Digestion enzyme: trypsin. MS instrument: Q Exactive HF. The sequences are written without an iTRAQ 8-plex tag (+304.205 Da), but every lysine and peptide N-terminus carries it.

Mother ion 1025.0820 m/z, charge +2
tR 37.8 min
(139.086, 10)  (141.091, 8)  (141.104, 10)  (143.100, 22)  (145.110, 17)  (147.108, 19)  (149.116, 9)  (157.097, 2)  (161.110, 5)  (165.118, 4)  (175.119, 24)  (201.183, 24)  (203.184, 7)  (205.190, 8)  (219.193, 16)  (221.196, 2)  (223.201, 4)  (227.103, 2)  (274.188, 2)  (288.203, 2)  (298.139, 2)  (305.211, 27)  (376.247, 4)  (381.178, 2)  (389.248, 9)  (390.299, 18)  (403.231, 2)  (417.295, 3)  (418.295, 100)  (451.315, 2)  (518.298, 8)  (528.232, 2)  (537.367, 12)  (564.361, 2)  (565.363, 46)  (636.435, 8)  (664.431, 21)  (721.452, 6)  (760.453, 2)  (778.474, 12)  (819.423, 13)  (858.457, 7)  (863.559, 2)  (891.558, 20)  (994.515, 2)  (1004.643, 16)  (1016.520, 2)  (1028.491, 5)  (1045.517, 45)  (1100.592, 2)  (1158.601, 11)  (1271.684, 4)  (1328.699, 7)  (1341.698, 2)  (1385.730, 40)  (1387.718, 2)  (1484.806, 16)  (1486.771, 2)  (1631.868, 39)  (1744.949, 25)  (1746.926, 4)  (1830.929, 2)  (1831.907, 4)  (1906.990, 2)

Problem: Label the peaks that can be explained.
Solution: 175.119 y1, 288.203 y2, 389.248 y3, 518.298 y4, 819.423 y7, 1045.517 y9, 1158.601 y10, 1271.684 y11, 1328.699 y12, 1385.730 y13, 1484.806 y14, 1631.868 y15, 418.295 b1, 565.363 b2, 664.431 b3, 721.452 b4, 778.474 b5, 891.558 b6, 1004.643 b7, 1028.491 y9-NH3, 760.453 b5-H2O, 390.299 a1, 537.367 a2, 636.435 a3, 157.097 int VG, 227.103 int PE, 298.139 int PEA, 528.232 int PEATE, 305.211 tag ion

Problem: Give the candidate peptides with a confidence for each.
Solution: IFVGGLIPEATEETIR [0.99]

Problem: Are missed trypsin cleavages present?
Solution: No, none.

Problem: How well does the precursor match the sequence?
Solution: Calculated m/z 1025.0803 implies an error of +1.7 ppm.